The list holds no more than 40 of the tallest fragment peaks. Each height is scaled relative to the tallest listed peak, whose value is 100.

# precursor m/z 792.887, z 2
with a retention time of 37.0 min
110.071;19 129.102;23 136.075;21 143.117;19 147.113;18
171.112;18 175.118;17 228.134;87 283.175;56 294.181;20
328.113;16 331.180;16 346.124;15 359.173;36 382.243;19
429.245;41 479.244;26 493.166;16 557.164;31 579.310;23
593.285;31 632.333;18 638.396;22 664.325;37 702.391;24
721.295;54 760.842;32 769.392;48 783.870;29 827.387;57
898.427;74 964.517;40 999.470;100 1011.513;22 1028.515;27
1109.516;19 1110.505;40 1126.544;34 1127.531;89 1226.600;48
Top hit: GLGMVQTAYANGSSTK, 99%
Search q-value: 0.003
Order not shown by the fragments: G1-L2, G12-T15
Peak annotations: y1 +K (147.113), y5 (479.244), y6 +N (593.285), y7 +A (664.325), y8 +Y (827.387), y9 +A (898.427), y10 +T (999.470), y11 +Q (1127.531), y12 +V (1226.600), b2 +GL (171.112), b3 +G (228.134), b4 +M (359.173), y1-H2O (129.102), y11-H2O (1109.516), y11-NH3 (1110.505), a2 (143.117), a4 (331.180), Y immonium (136.075)

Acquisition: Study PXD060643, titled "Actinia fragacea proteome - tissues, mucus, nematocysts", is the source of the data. Species sampled: Actinia fragacea. Sample conditions: material: nematocysts; extract: SDT buffer protein extract, trypsin digest. Enzyme: trypsin. Source instrument: Q Exactive HF.